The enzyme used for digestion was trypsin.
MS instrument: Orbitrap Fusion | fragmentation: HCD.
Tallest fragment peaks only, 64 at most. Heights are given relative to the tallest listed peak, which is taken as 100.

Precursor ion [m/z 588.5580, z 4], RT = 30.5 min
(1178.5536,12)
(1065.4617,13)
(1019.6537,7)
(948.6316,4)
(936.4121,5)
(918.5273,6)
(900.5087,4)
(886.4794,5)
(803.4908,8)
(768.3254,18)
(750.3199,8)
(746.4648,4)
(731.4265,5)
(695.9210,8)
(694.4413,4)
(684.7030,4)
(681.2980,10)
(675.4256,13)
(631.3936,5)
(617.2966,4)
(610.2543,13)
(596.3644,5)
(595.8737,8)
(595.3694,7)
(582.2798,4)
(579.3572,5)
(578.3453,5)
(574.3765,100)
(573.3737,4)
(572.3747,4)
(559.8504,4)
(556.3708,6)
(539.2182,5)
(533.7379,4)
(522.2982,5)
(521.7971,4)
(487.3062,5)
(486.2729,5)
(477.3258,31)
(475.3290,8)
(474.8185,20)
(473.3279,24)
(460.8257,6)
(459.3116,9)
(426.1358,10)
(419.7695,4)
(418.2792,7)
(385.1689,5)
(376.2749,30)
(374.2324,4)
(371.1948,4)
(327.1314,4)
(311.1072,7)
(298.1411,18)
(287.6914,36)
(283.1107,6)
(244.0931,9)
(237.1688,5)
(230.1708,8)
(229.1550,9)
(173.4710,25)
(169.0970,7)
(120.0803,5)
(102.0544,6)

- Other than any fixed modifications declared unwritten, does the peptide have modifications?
  Yes - oxidation on M1 and a TMT 6/10/11-plex tag on K21.

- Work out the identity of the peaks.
  y1 +K(+229.16) at 376.27, y2 +T at 477.33, y3 +P at 574.38, y3++ at 287.69, y4 +T at 675.43, y5 +A at 746.46, y6 +G at 803.49, y7 +D at 918.53, b2 +M(+15.99)Y at 311.11, b3 +D at 426.14, b4 +L at 539.22, b5 +A at 610.25, b6 +A at 681.30, b7 +S at 768.33, b9 +PA at 936.41, b10 +E at 1065.46, b11 +I at 1178.55, y2-H2O at 459.31, y3-H2O at 556.37, y7-H2O at 900.51, y8-H2O++ at 486.27, y9-H2O++ at 521.80, b6-CH4SO at 617.30, b7-H2O at 750.32, a2 at 283.11, int(PA) at 169.10, int(ADG) at 244.09, int(PAE) at 298.14, int(DLAA) at 371.19, E immonium at 102.05, intact tag at 230.17, y9-H2O++ iso1 at 522.30

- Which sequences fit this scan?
  M(+15.99)YDLAASPAEILAADGATPTK(+229.16), firm

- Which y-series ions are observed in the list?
  y1, y2, y3, y4, y5, y6 and y7.